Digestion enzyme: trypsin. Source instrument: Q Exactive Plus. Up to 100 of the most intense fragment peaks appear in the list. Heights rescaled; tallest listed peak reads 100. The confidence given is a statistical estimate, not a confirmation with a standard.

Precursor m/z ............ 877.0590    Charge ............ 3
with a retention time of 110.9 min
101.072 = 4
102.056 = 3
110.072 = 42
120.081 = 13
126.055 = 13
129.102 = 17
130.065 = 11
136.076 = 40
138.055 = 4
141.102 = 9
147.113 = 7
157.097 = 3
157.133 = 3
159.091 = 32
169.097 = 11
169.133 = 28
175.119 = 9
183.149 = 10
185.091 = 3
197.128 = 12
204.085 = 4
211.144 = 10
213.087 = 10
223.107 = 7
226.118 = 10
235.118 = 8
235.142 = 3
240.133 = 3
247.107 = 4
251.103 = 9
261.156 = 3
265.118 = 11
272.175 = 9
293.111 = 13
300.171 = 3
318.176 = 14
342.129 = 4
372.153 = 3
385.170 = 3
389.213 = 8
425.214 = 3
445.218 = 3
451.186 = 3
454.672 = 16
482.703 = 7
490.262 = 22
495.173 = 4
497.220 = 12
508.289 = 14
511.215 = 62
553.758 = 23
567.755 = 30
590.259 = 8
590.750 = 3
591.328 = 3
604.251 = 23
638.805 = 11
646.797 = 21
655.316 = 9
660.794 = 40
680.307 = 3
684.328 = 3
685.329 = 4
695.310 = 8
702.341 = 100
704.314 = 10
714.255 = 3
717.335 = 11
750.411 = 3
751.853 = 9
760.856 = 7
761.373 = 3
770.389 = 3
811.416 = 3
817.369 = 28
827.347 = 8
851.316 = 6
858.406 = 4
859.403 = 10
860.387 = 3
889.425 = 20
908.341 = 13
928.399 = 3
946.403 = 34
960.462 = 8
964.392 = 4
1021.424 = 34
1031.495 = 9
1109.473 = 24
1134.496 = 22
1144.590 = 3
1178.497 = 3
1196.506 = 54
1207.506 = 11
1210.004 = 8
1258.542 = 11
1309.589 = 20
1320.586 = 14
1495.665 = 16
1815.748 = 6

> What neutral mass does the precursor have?
2628.155 Da [(m/z − 1.00728) × 3].

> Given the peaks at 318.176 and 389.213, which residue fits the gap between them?
Gap: 71.037 | Match: alanine (A) | Residue mass: 71.037

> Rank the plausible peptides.
IPDENEEHGIWLSYEDPDTAGNK
ID confidence: 99%
Alternative assignments: none

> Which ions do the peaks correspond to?
147.11 y1 +K, 261.16 y2 +N, 318.18 y3 +G, 389.21 y4 +A, 490.26 y5 +T, 702.34 y7 +PD, 817.37 y8 +D, 946.40 y9 +E, 1109.47 y10 +Y, 1196.51 y11 +S, 1309.59 y12 +L, 1495.67 y13 +W, 1210.00 y21++, 1258.54 y22++ +P, 211.14 b2 +IP, 827.35 b7, 964.39 b8 +H, 482.70 b8++, 1021.42 b9 +G, 511.22 b9++, 1134.50 b10 +I, 567.76 b10++, 1320.59 b11 +W, 660.79 b11++, 717.34 b12++ +L, 760.86 b13++ +S, 129.10 y1-H2O, 684.33 y7-H2O, 928.40 y9-H2O, 1178.50 y11-H2O, 751.85 b13-H2O++, 183.15 a2, 185.09 PD-CO internal, 213.09 PD internal, 223.11 SY-CO internal, 251.10 SY internal, 265.12 YE-CO internal, 272.18 IW-CO internal, 293.11 YE internal, 300.17 IW internal, 342.13 PDE internal, 385.17 PDTA internal, 495.17 SYED internal, 714.26 PDENEE internal, 102.06 imm(E), 110.07 imm(H), 136.08 imm(Y), 159.09 imm(W)